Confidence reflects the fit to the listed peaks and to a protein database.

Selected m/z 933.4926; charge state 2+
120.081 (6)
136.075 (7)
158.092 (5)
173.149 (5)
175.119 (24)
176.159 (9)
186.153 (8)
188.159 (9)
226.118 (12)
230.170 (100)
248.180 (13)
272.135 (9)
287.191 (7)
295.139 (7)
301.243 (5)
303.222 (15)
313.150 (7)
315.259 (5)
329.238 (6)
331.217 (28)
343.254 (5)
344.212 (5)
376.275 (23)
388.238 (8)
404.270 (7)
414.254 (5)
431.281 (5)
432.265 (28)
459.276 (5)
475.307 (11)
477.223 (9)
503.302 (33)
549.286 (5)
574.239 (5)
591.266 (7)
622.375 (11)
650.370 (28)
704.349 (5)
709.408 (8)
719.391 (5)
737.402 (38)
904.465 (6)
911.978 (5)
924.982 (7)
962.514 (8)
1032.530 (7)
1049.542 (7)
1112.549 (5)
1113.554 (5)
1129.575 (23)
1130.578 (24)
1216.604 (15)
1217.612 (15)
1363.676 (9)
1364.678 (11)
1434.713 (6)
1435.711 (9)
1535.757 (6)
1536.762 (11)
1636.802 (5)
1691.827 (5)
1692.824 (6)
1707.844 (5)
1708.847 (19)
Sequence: [TMT6plex]-TTAFSPQSLLNGMNR, probability 99%
Molecular formula: C77[13C]4H133N22[15N]O25S | Calculated mass: 1864.9668 Da | Backbone bonds with an ion: 12 of 14 | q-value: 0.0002 | Protein: Protein Pixie (pix, Q9VSS1) | Location: 551-565 | Species: Drosophila melanogaster | Order not shown by the fragments: G12-N14
Assigned peaks: 120.081 (imm. F) | 158.092 (y1-NH3) | 175.119 (y1) | 226.118 (int. PQ) | 230.170 (whole tag) | 272.135 (y2-NH3) | 295.139 (int. SPQ-H2O) | 303.222 (a1) | 313.150 (int. SPQ) | 331.217 (b1) | 404.270 (a2) | 414.254 (b2-H2O) | 432.265 (b2) | 475.307 (a3) | 477.223 (y4) | 503.302 (b3) | 574.239 (y5-NH3) | 591.266 (y5) | 622.375 (a4) | 650.370 (b4) | 704.349 (y6) | 709.408 (a5) | 719.391 (b5-H2O) | 737.402 (b5) | 904.465 (y8) | 924.982 (precursor-NH3(2+)) | 962.514 (b7) | 1032.530 (y9) | 1049.542 (b8) | 1112.549 (y10-NH3) | 1113.554 (y10-NH3+i) | 1129.575 (y10) | 1130.578 (y10+i) | 1216.604 (y11) | 1217.612 (y11+i) | 1363.676 (y12) | 1364.678 (y12+i) | 1434.713 (y13) | 1435.711 (y13+i) | 1535.757 (y14) | 1536.762 (y14+i)

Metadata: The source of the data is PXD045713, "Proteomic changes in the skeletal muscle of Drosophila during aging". Source species: Drosophila melanogaster. Experimental condition: run type: fraction series; strain: w1118; material: thorax (skeletal muscle), male; mixed conditions: age 1 week and 8 weeks; fraction: 8. Proteins were digested with trypsin. MS/MS on Orbitrap Fusion, fragmentation by HCD.